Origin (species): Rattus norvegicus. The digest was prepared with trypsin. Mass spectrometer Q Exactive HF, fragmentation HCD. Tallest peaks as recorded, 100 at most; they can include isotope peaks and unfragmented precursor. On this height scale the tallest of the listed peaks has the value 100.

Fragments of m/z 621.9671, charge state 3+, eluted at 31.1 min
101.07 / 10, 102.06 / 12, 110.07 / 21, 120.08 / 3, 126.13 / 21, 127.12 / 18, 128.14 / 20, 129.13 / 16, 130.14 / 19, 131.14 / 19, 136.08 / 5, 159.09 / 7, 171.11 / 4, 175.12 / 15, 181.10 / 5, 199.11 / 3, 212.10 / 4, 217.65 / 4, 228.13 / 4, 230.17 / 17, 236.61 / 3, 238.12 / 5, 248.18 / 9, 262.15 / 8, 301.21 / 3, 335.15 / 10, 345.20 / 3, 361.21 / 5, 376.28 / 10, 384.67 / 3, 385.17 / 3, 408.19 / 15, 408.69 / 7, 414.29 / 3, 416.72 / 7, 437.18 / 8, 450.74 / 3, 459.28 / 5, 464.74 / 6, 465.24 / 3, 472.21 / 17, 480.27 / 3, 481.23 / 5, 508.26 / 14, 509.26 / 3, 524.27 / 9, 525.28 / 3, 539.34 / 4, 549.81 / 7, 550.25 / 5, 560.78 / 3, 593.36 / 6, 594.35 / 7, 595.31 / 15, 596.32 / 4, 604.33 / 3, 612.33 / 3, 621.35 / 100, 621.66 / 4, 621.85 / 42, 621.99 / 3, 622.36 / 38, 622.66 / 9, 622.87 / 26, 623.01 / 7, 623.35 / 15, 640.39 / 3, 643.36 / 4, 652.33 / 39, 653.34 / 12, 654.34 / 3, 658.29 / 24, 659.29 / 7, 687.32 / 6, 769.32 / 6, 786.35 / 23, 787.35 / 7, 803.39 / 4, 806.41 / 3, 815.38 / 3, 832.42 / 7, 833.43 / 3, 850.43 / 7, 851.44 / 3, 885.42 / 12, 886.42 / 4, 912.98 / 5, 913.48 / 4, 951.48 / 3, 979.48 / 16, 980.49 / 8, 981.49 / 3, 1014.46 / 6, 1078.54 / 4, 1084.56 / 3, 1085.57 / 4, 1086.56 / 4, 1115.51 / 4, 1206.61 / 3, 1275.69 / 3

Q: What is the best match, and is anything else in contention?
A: [+229.1629]-MYAGPTEVQWHC[+57.0215]R [99%]

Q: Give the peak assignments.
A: 175.12 y1, 335.15 y2, 472.21 y3, 236.61 y3^2, 658.29 y4, 786.35 y5, 885.42 y6, 1014.46 y7, 1115.51 y8, 361.21 b1, 524.27 b2, 595.31 b3, 652.33 b4, 850.43 b6, 979.48 b7, 1078.54 b8, 1206.61 b9, 769.32 y5-NH3, 385.17 y5-NH3^2, 832.42 b6-H2O, 951.48 a7, 171.11 internal PT-CO, 181.10 internal PT-H2O, 199.11 internal PT, 228.13 internal VQ, 101.07 immonium Q, 102.06 immonium E, 110.07 immonium H, 136.08 immonium Y, 159.09 immonium W, 230.17 intact tag, 126.13 reporter, 127.12 reporter, 128.14 reporter, 129.13 reporter, 130.14 reporter, 131.14 reporter, 525.28 b2 iso1, 596.32 b3 iso1, 653.34 b4 iso1, 654.34 b4 iso2, 659.29 y4 iso1, 787.35 y5 iso1, 833.43 b6-H2O iso1, 851.44 b6 iso1, 886.42 y6 iso1, 980.49 b7 iso1, 981.49 b7 iso2

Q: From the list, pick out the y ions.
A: y1, y2, y3, y4, y5, y6, y7 and y8.

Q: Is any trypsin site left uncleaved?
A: None present.

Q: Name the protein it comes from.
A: Bifunctional 3'-phosphoadenosine 5'-phosphosulfate synthase 1 (Papss1, A0A0G2K0L0), residues 496 to 508 (shared; other genes: 1).

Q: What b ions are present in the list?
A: b1, b2, b3, b4, b6, b7, b8 and b9.